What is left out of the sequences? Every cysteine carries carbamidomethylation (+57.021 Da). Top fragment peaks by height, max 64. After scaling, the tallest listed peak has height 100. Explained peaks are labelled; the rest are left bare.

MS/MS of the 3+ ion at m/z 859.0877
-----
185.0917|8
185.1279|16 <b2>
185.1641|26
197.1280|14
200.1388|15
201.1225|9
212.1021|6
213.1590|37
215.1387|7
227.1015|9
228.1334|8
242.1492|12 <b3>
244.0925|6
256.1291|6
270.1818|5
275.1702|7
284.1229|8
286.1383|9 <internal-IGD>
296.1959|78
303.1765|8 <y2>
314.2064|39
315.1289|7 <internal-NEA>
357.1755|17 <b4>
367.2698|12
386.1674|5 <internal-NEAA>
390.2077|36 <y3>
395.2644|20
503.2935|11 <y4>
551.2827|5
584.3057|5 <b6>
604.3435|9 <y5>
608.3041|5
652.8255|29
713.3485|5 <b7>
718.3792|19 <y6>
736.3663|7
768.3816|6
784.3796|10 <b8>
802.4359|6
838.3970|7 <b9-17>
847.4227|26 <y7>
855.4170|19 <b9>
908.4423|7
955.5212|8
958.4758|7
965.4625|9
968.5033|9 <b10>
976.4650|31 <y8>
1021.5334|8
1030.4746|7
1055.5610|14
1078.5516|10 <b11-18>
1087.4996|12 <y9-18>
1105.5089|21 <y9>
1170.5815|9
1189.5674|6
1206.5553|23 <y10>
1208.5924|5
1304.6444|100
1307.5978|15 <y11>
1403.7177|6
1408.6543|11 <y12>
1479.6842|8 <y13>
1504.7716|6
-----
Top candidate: AIGDINEAALQATTTEEENTLSQR
Reliability: firm, 99%
Competing matches: none
Molecular formula: C105H175N31O44
Source protein: Syntaxin N-terminal domain-containing protein (PTTT1_LOCUS37625, A0A8J9X9S0)
Position in protein: 62-85
Precursor neutral mass: 2574.241 Da
Order not fixed by the main ion series: A1-I2, I5-N6, Q23-R24

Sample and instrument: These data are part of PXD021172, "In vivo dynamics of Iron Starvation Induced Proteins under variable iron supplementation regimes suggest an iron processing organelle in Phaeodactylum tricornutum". This sample is of Phaeodactylum tricornutum origin. Experimental condition: material: cells. Proteins were digested with trypsin. The mass spectrometer used for acquisition was Q Exactive Plus.